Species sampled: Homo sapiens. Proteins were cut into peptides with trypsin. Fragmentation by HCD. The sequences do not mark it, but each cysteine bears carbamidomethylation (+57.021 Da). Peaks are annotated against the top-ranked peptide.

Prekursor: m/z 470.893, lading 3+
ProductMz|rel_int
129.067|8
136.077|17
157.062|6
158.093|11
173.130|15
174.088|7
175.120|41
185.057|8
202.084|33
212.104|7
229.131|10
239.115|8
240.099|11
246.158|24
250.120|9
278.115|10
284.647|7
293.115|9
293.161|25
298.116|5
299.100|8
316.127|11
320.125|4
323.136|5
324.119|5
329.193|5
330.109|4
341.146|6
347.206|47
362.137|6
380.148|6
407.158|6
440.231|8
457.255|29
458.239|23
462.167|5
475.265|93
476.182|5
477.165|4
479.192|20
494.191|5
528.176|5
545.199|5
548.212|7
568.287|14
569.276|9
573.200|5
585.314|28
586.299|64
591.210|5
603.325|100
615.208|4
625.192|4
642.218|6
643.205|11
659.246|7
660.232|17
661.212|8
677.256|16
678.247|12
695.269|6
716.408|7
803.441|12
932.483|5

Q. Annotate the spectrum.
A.
Imm-Y	136.077
y1-NH3	158.093
a2	174.088
y1	175.120
b2-NH3	185.057
b2	202.084
y2-NH3	229.131
y2	246.158
internal NY-CO	250.120
internal NY	278.115
internal YE	293.115
y5-H2O 2+	293.161
b3-H2O	298.116
b3-NH3	299.100
b3	316.127
y3-H2O	329.193
y3	347.206
internal YES-H2O	362.137
internal YES	380.148
internal NYE	407.158
y4-H2O	457.255
y4-NH3	458.239
b4-NH3	462.167
y4	475.265
b4	479.192
internal SNYE	494.191
y5-H2O	585.314
y5-NH3	586.299
b5-NH3	591.210
y5	603.325
b6-H2O	677.256
b6-NH3	678.247
b6	695.269
y6	716.408
y7	803.441
y8	932.483

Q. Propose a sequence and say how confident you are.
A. NSNYESIQQTAR (confident)

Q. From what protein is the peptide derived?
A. Protein phosphatase PTC7 homolog (PPTC7, Q8NI37), residues 243 to 254.

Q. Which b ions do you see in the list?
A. b2, b3, b4 and b6.

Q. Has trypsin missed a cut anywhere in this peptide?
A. Zero missed sites.

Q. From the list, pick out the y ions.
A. y1, y2, y3, y4, y5, y6, y7 and y8.